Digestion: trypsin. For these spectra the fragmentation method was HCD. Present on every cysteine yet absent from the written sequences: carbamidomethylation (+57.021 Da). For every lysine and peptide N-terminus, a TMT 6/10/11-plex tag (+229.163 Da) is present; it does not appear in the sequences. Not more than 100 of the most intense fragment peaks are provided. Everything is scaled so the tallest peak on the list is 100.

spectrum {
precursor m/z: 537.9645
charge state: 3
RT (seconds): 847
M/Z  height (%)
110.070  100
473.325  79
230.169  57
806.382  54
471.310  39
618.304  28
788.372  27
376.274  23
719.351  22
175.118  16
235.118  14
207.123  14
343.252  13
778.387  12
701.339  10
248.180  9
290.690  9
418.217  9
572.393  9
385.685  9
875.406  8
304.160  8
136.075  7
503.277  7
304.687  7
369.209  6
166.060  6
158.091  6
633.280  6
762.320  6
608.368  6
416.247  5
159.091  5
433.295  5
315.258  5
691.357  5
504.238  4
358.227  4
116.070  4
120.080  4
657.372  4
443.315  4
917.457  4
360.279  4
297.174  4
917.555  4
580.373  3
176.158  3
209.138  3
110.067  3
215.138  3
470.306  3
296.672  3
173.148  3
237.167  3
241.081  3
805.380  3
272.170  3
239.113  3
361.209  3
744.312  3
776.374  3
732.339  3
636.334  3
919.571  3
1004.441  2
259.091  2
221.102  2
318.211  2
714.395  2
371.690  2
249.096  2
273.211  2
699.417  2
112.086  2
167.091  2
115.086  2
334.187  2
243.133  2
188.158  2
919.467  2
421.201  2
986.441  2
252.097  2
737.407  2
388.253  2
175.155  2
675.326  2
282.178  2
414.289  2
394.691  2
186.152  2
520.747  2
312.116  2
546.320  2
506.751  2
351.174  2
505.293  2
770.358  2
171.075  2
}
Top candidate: WSDTSPHVPK
How sure: secure
Precursor error: -6.5 ppm; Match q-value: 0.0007; Order taken from the database: P6-H7
Peak labels:
| m/z | ion |
|---|---|
| 376.274 | y1 |
| 473.325 | y2 |
| 237.167 | y2^2+ |
| 572.393 | y3 |
| 416.247 | b1 |
| 503.277 | b2 |
| 618.304 | b3 |
| 719.351 | b4 |
| 806.382 | b5 |
| 520.747 | b7^2+ |
| 701.339 | b4-H2O |
| 788.372 | b5-H2O |
| 388.253 | a1 |
| 691.357 | a4 |
| 778.387 | a5 |
| 207.123 | internal-PH-CO |
| 235.118 | internal-PH |
| 334.187 | internal-PHV |
| 110.070 | immonium H |
| 159.091 | immonium W |
| 230.169 | whole tag |